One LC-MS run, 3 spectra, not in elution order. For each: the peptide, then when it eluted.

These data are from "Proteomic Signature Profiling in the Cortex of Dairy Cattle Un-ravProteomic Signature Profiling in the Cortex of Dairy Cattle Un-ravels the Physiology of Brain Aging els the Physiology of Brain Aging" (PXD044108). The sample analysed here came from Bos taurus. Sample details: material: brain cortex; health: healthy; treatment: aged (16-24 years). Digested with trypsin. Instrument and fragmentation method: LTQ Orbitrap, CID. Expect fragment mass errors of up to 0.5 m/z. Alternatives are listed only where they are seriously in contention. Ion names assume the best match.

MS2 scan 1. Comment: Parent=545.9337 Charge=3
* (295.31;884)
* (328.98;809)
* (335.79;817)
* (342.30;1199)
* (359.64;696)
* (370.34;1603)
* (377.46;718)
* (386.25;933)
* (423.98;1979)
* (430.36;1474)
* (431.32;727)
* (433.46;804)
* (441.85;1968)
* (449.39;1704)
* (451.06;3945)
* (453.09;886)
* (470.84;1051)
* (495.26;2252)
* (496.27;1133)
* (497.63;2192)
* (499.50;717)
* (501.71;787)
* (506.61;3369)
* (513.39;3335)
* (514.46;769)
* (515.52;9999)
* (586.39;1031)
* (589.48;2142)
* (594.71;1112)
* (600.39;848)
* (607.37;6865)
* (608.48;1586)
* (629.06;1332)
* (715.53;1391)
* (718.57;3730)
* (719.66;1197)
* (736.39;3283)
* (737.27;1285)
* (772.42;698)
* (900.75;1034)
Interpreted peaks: 423.98 (y9-H2O++) | 430.36 (b4) | 441.85 (b9-H2O++) | 449.39 (y5) | 451.06 (b9++) | 506.61 (b10-H2O++) | 513.39 (b5-H2O) | 515.52 (b10++) | 589.48 (y7-H2O) | 594.71 (b12++) | 607.37 (y7) | 608.48 (y7 isotope) | 629.06 (b13-H2O++) | 715.53 (b7) | 736.39 (y8) | 737.27 (y8 isotope) | 772.42 (b8) | 900.75 (b9)
Proposed peptide: KAETTPSGQEGTSSAGK, probability 0.99
RT (min): 26.5

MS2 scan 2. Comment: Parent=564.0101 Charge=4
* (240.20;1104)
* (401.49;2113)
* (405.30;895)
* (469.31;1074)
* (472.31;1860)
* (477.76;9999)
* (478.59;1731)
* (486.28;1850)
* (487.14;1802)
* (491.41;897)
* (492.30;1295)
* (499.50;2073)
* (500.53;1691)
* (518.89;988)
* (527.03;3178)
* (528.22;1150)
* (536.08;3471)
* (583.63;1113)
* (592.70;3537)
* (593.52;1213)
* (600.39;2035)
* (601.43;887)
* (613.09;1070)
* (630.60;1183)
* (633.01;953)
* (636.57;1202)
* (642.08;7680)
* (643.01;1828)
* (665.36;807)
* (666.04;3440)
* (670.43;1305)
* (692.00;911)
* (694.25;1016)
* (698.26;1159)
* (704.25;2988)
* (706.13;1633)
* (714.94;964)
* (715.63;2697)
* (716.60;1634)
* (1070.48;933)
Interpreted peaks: 401.49 (y3) | 472.31 (y4) | 527.03 (b10-H2O++) | 536.08 (b10++) | 592.70 (y10++) | 600.39 (y5) | 601.43 (y5 isotope) | 633.01 (b12-H2O++) | 636.57 (y16+++) | 642.08 (b12++) | 706.13 (b13++) | 715.63 (y6) | 716.60 (y6 isotope) | 1070.48 (b10)
Proposed peptide: GSDSEHRETAPDQKDQAPER, probability 0.99
RT (min): 30.1

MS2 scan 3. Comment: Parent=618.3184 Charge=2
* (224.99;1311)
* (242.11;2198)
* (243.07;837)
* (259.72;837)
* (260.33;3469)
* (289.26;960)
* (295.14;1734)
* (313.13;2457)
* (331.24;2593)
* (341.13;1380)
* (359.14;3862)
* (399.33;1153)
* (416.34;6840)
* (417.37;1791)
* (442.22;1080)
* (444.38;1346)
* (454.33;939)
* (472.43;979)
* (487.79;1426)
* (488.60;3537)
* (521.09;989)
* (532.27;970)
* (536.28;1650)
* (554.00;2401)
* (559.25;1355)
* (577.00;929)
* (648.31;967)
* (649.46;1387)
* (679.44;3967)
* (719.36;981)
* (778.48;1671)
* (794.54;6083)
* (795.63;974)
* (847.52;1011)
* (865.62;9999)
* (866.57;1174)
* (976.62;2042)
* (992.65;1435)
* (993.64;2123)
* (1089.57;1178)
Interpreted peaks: 289.26 (y3) | 399.33 (y4-H2O) | 417.37 (y4) | 442.22 (b4) | 532.27 (y5) | 554.00 (y10++) | 679.44 (y6) | 794.54 (y7) | 795.63 (y7 isotope) | 847.52 (y8-H2O) | 865.62 (y8) | 866.57 (y8 isotope) | 976.62 (y9-NH3) | 993.64 (y9) | 1089.57 (b10)
Proposed peptide: [Acetyl]-SLQADFDKAAK, probability 0.99
RT (min): 92.5